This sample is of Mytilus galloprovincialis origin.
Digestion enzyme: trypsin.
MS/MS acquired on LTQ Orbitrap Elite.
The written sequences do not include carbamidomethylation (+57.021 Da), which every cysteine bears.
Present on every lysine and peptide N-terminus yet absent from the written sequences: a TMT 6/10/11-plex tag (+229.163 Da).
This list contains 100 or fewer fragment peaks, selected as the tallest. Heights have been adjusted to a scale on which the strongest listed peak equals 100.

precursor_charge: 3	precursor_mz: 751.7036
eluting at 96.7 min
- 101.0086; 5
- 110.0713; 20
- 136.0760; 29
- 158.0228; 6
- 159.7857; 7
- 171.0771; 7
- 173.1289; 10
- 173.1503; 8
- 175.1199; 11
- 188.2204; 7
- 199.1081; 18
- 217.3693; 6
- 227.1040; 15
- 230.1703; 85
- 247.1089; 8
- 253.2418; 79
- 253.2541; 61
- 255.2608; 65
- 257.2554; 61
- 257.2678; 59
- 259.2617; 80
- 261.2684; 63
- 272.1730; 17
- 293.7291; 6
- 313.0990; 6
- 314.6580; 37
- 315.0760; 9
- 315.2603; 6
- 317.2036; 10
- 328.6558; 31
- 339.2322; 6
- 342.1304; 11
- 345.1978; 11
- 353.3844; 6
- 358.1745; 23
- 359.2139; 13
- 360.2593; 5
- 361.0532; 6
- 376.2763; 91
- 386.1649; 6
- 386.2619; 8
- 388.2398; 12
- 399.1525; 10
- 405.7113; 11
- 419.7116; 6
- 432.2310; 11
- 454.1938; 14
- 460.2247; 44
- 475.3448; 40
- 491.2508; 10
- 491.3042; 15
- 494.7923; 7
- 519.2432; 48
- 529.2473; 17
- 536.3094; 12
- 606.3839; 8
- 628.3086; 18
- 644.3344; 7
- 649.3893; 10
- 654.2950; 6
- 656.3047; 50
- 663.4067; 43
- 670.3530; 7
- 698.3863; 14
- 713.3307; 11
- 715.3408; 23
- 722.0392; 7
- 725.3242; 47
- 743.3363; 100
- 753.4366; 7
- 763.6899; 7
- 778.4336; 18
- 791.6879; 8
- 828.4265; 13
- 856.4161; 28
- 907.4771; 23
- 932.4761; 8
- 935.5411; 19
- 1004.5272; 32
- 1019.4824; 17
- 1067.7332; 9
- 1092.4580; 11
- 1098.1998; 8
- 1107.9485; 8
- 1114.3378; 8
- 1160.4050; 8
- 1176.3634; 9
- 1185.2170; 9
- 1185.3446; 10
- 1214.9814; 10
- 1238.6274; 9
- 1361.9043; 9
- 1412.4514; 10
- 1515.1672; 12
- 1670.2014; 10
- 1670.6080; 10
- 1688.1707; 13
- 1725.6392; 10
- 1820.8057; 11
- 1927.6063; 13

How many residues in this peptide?
Its length is 15 residues.

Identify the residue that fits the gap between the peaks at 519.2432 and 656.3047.
Observed difference: 137.0615. Matching residue: histidine (H). Residue mass: 137.0589.

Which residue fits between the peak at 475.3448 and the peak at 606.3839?
The distance between the peaks is 131.0391, which fits the residue mass of methionine (M), 131.0405.

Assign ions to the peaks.
376.2763 -> y1 +K; 475.3448 -> y2 +V; 606.3839 -> y3 +M; 663.4067 -> y4 +G; 778.4336 -> y5 +N(deam); 907.4771 -> y6 +E; 1004.5272 -> y7 +P; 359.2139 -> b1 +E; 519.2432 -> b2 +C; 656.3047 -> b3 +H; 328.6558 -> b3^2; 743.3363 -> b4 +S; 856.4161 -> b5 +L; 1019.4824 -> b6 +Y; 725.3242 -> b4-H2O; 419.7116 -> b5-H2O^2; 491.2508 -> a2; 628.3086 -> a3; 715.3408 -> a4; 828.4265 -> a5; 342.1304 -> internal PEN(deam); 399.1525 -> internal PEN(deam)G; 110.0713 -> imm. H; 136.0760 -> imm. Y; 230.1703 -> tag ion

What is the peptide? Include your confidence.
ECHSLYTEPEN(deam)GMVK
Estimated confidence: 99%
Other contenders: none close

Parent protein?
Uncharacterized protein (MGAL_10B082197, A0A8B6H5M0), residues 28 to 42.